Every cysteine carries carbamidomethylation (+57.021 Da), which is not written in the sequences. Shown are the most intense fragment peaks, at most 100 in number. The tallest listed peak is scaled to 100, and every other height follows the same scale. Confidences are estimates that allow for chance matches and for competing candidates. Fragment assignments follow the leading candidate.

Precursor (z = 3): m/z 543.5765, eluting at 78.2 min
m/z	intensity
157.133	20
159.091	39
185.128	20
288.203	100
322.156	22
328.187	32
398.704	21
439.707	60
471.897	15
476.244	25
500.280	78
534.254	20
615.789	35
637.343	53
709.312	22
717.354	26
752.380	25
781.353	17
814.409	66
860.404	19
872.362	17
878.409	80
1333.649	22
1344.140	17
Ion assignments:
288.20,y2
500.28,y4
637.34,y5
159.09,immonium W
615.79,y9^2
752.38,y6
534.25,y8^2
Interpretation: DPWYEWDHPDLR, secure, 99%
PTMs: none; Chemical formula: C76H97N19O22; Calculated mass: 1627.7056 Da; Error: +1.3 ppm

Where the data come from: The analysed material came from Rattus norvegicus. Peptides were produced with trypsin as the protease. Acquisition: HCD on Orbitrap Exploris 480.